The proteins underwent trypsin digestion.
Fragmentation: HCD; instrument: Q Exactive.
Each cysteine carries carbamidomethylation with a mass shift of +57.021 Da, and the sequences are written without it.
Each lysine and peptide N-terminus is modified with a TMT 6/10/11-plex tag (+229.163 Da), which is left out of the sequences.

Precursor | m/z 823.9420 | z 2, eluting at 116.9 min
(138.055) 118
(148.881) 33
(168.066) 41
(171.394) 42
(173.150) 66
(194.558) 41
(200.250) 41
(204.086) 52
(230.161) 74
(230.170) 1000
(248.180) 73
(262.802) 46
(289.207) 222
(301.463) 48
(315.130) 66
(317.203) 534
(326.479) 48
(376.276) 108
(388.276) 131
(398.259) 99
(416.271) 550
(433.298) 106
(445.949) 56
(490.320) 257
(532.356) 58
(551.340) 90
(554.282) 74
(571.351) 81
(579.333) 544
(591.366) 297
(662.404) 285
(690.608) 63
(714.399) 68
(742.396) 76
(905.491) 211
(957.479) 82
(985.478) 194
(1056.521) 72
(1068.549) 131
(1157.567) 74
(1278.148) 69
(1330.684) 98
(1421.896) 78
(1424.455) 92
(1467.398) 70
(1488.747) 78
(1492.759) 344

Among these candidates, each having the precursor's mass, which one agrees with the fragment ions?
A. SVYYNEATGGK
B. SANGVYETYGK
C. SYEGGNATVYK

Option A: SVYYNEATGGK. Count the b and y ions that match: 15 for A, 4 for B and 3 for C.

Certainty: 99%
Identified fragments: 230.170 whole tag, 289.207 a1, 315.130 int(NEA), 317.203 b1, 376.276 y1, 388.276 a2, 398.259 b2-H2O, 416.271 b2, 433.298 y2, 490.320 y3, 551.340 a3, 579.333 b3, 591.366 y4, 662.404 y5, 714.399 a4, 742.396 b4, 905.491 y7, 985.478 b6, 1056.521 b7, 1068.549 y8, 1157.567 b8, 1330.684 y10